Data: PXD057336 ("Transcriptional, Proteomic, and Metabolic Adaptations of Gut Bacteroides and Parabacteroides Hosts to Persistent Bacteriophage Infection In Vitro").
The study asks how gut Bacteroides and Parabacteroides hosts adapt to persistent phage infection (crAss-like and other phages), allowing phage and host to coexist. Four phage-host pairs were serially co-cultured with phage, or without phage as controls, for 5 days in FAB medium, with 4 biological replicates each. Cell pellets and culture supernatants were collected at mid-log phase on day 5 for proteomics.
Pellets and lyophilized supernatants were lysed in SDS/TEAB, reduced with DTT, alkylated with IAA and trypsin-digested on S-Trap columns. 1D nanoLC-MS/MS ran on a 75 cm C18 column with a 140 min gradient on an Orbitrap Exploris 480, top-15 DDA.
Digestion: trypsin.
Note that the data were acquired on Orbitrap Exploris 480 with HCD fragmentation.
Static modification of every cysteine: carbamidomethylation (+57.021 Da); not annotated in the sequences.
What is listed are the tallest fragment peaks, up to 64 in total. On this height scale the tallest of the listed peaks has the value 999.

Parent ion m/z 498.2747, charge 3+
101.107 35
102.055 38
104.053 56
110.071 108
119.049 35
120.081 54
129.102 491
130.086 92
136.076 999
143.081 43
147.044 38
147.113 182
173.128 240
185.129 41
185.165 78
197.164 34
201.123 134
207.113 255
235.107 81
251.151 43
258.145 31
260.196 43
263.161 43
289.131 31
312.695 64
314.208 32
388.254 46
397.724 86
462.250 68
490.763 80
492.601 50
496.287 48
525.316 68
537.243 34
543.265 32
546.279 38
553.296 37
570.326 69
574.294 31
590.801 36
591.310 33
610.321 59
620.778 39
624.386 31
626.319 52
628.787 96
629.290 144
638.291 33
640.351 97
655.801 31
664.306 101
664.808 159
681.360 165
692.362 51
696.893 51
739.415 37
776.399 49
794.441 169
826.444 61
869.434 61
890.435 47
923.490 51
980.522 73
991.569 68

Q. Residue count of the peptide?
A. Residue count: 14.

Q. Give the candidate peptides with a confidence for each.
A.
1) KLAAEGPSDVHLQK - 99%

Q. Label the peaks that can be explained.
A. a_1 (101.107); Imm-E (102.055); Imm-H (110.071); y_1-H2O (129.102); y_1-NH3 (130.086); y_1 (147.113); y_2-NH3 (258.145); y_4++ (263.161); y_5++ (312.695); y_3 (388.254); y_8++ (462.250); y_9++ (490.763); prec-NH3+++ (492.601); y_4 (525.316); y_10-H2O++ (546.279); b_11++ (553.296); b_6 (570.326); y_11++ (590.801); y_5 (624.386); y_12++ (626.319); y_6 (739.415); y_7 (826.444); b_9 (869.434); y_8 (923.490); y_9 (980.522)

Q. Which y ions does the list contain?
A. y1, y3, y4, y5, y6, y7, y8, y9, y11 and y12.

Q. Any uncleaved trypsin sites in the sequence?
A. Missed sites: 1, after K1.

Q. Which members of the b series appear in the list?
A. b6, b9 and b11.

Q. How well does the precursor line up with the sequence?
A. Theory gives m/z 498.2755; the error is then -1.5 ppm.